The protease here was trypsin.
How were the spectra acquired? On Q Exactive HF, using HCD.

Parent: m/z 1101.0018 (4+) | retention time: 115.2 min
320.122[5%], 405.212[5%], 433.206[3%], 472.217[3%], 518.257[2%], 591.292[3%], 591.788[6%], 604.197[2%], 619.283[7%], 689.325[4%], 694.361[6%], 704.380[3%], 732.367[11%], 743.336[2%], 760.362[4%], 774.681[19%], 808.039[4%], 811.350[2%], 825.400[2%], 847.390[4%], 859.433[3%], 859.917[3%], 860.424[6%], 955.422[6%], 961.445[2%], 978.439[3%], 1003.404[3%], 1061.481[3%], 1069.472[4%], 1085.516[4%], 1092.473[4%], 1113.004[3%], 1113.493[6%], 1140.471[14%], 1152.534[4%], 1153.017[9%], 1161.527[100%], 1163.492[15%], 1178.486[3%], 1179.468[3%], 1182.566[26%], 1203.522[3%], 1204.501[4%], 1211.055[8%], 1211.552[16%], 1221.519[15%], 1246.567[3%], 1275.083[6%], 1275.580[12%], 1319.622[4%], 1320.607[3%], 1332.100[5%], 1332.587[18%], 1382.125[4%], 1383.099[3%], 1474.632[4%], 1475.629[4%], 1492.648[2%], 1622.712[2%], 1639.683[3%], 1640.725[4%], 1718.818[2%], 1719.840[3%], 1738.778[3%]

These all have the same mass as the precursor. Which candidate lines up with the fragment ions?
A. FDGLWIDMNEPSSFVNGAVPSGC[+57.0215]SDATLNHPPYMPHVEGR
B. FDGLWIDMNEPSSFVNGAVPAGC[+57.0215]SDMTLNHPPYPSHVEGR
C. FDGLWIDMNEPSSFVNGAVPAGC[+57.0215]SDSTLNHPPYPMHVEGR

A fits best. The counts of b and y ions that match are 27 for A, 18 for B and 23 for C.

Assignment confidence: 99%
Ion assignments: 320.122 (b(3)), 405.212 (a(4)), 433.206 (b(4)), 472.217 (DGLW internal), 518.257 (PSSFV internal), 591.292 (a(5)), 591.788 (y(10)²⁺), 604.197 (PSGC[+57.0215]SD internal), 619.283 (b(5)), 694.361 (y(6)), 732.367 (b(6)), 774.681 (y(21)³⁺), 825.400 (y(7)), 847.390 (b(7)), 859.917 (y(15)²⁺), 860.424 (y(15)²⁺ 13C), 978.439 (b(8)), 1069.472 (y(19)²⁺), 1085.516 (y(9)), 1092.473 (b(9)), 1113.004 (y(20)²⁺), 1153.017 (y(21)-NH3²⁺), 1161.527 (y(21)²⁺), 1182.566 (y(10)), 1203.522 (b(10)-H2O), 1204.501 (b(10)-NH3), 1211.055 (y(22)²⁺), 1211.552 (y(22)²⁺ 13C), 1221.519 (b(10)), 1246.567 (y(23)²⁺), 1275.083 (y(24)²⁺), 1275.580 (y(24)²⁺ 13C), 1319.622 (y(11)), 1332.100 (y(25)²⁺), 1474.632 (b(13)-H2O), 1475.629 (b(13)-NH3), 1492.648 (b(13)), 1639.683 (b(14)), 1718.818 (y(15)), 1738.778 (b(15))